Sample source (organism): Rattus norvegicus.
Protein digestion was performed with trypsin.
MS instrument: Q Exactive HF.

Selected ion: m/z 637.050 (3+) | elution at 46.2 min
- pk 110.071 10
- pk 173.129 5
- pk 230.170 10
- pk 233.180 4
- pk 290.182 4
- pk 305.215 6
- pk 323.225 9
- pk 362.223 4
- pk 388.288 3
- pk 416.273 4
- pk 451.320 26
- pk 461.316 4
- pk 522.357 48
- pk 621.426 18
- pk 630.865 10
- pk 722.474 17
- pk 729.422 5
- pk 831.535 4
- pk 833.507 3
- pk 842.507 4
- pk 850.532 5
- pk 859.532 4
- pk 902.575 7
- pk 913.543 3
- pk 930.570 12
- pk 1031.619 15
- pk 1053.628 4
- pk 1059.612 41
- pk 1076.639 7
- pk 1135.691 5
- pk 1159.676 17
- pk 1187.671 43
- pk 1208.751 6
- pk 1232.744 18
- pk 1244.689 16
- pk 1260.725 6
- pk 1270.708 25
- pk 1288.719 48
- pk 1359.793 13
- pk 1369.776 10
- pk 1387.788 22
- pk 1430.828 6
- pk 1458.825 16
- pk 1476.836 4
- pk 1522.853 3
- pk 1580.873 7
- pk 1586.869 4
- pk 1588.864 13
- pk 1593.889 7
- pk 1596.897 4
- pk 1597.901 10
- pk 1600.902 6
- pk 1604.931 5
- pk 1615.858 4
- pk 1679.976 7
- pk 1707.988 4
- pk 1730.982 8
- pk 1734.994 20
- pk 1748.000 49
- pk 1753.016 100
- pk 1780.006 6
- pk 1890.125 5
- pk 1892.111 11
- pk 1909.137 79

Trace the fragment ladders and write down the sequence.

The 3+ precursor ion, m/z 637.050, has neutral mass 1908.128 Da.

y series, C-terminal end first, starting from the mass of water plus a proton (19.018):
y1 451.320: +432.302 = K(+304.21)
y2 522.357: +71.037 = A
y3 621.426: +99.069 = V
y4 722.474: +101.048 = T
y5 850.532: +128.058 = Q
Subtract the last y ion from the whole peptide (MH+): 1058.60 = a stretch that the mass alone does not identify

The b ladder begins at 1.007 (a proton) and is read from the N-terminus:
b1 461.316: +460.309 = R with the terminal +304.21
b? 859.532: +398.216 = a stretch that the mass alone does not identify
b? 930.570: +71.038 = A
b? 1059.612: +129.042 = E
b? 1187.671: +128.059 = Q
b? 1288.719: +101.048 = T
b? 1387.788: +99.069 = V
b? 1458.825: +71.037 = A
Subtract the last b ion from the whole peptide (MH+, less water): 432.30 = K(+304.21)

These steps get as far as (+304.21)-R(398.216 Da)AEQTVAK(+304.21), leaving the gaps open.

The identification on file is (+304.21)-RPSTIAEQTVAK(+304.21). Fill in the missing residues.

398.216 = PSTI (calculated 398.217)
The peptide's calculated mass is 1908.129 Da.

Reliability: 0.99
Ion assignments:
y_1 +K(+304.21)	451.32
y_2 +A	522.36
y_3 +V	621.43
y_4 +T	722.47
y_5 +Q	850.53
b_1 +(+304.21)-R	461.32
b_5	859.53
b_6 +A	930.57
b_7 +E	1059.61
b_8 +Q	1187.67
b_9 +T	1288.72
b_10 +V	1387.79
b_11 +A	1458.83
y_5-NH3	833.51
y_11-H2O	1430.83
b_4-NH3	729.42
b_5-NH3	842.51
b_6-NH3	913.54
b_9-H2O	1270.71
b_10-H2O	1369.78
a_5	831.54
a_6	902.58
a_7	1031.62
a_8	1159.68
a_9	1260.73
a_10	1359.79
precursor	1909.14
intact tag	305.22